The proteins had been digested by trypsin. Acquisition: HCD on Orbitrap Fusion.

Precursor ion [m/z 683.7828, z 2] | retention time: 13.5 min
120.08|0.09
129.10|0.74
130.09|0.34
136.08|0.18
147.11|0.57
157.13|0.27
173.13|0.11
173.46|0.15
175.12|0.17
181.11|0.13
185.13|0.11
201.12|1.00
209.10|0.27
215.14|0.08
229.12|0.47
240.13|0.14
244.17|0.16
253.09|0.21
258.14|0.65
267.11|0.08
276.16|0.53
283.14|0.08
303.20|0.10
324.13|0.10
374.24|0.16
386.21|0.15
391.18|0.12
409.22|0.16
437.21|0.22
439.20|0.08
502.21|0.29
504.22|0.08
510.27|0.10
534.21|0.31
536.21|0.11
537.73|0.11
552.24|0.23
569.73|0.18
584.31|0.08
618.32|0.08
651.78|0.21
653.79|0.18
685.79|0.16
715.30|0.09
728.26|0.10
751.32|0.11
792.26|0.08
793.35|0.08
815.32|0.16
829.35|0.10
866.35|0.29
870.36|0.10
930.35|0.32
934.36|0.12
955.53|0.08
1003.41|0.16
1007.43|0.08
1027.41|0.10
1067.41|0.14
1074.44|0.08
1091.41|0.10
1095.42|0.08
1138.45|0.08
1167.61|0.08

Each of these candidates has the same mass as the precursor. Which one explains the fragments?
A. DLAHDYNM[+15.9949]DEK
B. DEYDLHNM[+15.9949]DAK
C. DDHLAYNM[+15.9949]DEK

Option A.

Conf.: very strong
What each peak is: {"129.10": "y1-H2O", "130.09": "y1-NH3", "136.08": "immonium Y", "147.11": "y1", "157.13": "int. LA-CO", "181.11": "int. AH-CO", "185.13": "int. LA", "201.12": "a2", "209.10": "int. AH", "229.12": "b2", "253.09": "int. HD", "258.14": "y2-H2O", "276.16": "y2", "324.13": "int. AHD", "391.18": "y3", "409.22": "a4", "437.21": "b4", "502.21": "y8-CH4SO(2+)", "534.21": "y8(2+)", "537.73": "y9-CH4SO(2+)", "552.24": "b5", "569.73": "y9(2+)", "651.78": "precursor-CH4SO(2+)", "715.30": "b6", "751.32": "y6-CH4SO", "815.32": "y6", "829.35": "b7", "866.35": "y7-CH4SO", "930.35": "y7", "1003.41": "y8-CH4SO", "1027.41": "b9-CH4SO", "1067.41": "y8", "1074.44": "y9-CH4SO", "1091.41": "b9", "1138.45": "y9"}